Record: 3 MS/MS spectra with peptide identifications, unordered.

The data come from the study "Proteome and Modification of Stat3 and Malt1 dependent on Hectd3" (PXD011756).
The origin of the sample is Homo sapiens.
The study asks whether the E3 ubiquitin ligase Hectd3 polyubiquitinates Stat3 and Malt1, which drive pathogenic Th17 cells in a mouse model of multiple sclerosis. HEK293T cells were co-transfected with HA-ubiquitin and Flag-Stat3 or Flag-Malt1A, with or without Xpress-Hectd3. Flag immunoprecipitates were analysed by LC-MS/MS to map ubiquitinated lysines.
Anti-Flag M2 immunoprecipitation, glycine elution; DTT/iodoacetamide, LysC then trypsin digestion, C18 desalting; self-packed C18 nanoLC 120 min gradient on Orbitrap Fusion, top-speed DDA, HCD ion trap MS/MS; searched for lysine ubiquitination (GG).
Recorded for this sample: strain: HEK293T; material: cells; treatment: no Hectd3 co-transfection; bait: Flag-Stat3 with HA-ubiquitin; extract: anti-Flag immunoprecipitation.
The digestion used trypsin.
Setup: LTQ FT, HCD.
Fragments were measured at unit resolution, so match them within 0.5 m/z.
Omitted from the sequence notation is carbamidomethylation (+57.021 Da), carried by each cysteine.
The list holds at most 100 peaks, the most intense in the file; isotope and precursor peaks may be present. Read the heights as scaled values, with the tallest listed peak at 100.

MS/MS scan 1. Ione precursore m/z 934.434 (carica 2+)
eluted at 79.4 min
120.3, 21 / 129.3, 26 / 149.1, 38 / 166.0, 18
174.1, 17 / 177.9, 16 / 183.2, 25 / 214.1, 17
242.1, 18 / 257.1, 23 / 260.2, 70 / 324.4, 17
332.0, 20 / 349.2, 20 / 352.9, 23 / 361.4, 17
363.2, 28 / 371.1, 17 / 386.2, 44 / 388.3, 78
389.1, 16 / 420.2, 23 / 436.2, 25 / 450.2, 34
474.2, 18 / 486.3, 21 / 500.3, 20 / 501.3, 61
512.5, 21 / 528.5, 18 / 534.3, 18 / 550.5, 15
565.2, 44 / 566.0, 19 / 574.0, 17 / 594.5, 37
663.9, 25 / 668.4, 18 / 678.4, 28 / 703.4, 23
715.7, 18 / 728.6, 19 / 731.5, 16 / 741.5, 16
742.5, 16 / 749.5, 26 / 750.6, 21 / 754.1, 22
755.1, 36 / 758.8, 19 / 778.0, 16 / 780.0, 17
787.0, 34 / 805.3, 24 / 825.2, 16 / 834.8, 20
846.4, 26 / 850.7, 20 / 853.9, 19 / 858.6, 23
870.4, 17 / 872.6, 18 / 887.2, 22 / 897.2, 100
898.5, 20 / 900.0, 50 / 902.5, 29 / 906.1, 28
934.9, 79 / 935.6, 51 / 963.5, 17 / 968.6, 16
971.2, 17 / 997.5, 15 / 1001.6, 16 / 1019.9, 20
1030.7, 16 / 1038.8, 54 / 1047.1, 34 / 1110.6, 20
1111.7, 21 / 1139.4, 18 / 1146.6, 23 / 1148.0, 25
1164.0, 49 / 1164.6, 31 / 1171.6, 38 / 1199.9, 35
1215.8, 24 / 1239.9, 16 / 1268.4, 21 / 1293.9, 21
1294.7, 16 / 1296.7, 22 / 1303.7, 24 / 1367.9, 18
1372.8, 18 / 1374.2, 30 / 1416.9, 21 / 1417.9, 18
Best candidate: MQQLEQM(ox)LTALDQM(ox)R (very strong, 99%)
Backbone bonds with an ion: 9 of 14
Species: Homo sapiens
Order taken from the database: M1-Q2, E5-Q6, L8-T9, Q13-R15
Peak assignments: [(450.2, "y3"), (565.2, "y4"), (678.4, "y5"), (749.5, "y6"), (963.5, "y8"), (1110.6, "y9"), (260.2, "b2"), (388.3, "b3"), (501.3, "b4"), (1303.7, "b11"), (242.1, "b2-H2O"), (371.1, "b3-NH3")]

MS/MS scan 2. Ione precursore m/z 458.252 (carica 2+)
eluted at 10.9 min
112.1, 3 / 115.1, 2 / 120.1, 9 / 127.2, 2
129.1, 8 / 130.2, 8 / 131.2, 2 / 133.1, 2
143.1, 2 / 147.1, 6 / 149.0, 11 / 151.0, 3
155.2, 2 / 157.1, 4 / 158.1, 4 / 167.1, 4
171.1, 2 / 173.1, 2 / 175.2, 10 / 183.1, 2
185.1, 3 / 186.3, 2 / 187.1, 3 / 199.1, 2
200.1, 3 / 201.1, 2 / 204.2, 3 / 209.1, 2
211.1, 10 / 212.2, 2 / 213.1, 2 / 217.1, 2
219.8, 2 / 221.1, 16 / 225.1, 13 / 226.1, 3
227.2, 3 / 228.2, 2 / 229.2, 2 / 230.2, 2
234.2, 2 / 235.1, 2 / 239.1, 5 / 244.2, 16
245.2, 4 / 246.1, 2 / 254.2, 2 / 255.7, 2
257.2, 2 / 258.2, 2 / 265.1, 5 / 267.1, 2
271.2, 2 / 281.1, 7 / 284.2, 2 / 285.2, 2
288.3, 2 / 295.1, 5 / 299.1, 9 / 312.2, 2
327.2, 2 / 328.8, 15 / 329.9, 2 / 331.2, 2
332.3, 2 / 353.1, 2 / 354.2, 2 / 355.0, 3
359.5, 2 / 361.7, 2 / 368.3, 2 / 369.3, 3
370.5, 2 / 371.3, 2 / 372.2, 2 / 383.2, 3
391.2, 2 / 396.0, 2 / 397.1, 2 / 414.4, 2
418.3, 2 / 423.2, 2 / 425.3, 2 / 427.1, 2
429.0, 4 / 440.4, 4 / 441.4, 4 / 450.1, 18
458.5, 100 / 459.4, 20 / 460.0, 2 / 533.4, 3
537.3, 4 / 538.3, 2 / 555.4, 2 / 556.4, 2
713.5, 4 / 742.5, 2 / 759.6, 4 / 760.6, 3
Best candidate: RPETAVSR (strong, 90%)
Backbone bonds with an ion: 4 of 7
Species: Homo sapiens
Order taken from the database: R1-P2, T4-A5, V6-S7
Peak assignments: [(175.2, "y1"), (533.4, "y5"), (254.2, "b2"), (383.2, "b3"), (555.4, "b5"), (537.3, "b5-H2O"), (129.1, "a1"), (450.1, "precursor-NH3²⁺")]

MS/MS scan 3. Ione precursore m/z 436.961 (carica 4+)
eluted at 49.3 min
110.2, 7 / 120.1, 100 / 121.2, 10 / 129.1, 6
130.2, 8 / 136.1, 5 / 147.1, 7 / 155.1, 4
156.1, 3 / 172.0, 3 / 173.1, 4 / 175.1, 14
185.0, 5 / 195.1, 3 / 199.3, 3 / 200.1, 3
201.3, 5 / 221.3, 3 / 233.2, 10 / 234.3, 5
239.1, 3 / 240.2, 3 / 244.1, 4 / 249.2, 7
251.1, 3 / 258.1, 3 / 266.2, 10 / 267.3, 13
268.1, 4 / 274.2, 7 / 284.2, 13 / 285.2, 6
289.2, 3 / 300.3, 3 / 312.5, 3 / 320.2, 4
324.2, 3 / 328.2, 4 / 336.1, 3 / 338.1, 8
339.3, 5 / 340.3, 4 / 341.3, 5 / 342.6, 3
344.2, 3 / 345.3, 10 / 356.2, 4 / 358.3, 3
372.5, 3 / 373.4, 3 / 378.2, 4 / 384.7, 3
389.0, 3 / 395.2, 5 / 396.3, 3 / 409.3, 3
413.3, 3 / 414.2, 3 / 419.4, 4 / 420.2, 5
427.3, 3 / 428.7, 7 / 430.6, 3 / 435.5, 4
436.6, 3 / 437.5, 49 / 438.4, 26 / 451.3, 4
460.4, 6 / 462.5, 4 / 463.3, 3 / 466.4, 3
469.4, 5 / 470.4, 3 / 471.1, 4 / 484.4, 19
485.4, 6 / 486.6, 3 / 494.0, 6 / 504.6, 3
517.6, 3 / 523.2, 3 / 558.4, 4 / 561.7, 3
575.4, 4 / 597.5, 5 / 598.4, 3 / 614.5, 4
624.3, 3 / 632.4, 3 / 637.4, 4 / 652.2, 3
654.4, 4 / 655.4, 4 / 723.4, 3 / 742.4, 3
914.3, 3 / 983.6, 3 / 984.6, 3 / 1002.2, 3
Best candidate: FLQEHGSDSFLAEHK (very strong, 98%)
Backbone bonds with an ion: 7 of 14
Species: Homo sapiens
Order taken from the database: F1-H5, S7-F10
Peak assignments: [(147.1, "y1"), (284.2, "y2"), (413.3, "y3"), (484.4, "y4"), (597.5, "y5"), (345.3, "y9³⁺"), (655.4, "b5"), (130.2, "y1-NH3"), (266.2, "y2-H2O"), (267.3, "y2-NH3"), (233.2, "a2"), (110.2, "imm. H"), (120.1, "imm. F"), (485.4, "y4 M+1"), (598.4, "y5 M+1")]